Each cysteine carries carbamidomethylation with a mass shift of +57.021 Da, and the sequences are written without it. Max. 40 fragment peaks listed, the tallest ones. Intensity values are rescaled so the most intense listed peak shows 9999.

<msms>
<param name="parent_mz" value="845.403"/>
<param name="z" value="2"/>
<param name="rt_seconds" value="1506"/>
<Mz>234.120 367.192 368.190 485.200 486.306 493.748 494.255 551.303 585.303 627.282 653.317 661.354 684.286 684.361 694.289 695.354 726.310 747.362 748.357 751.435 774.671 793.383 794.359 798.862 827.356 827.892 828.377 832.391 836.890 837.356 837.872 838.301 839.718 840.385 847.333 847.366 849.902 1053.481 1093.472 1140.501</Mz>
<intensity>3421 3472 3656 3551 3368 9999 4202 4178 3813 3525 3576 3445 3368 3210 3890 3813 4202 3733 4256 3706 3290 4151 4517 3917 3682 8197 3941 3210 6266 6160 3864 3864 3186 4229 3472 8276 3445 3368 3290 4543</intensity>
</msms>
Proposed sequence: LHGLESQIQSDDYGK - tentative
Peak identities: 367.192 (y3), 653.317 (b12-H2O^2+), 684.286 (y6), 748.357 (b7-NH3), 836.890 (parent-NH3^2+), 1053.481 (y9), 1140.501 (y10)

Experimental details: Source species: Homo sapiens. Recorded for this sample: material: esophagogastric junction tissue. The protease used was trypsin. Which instrument? autoflex.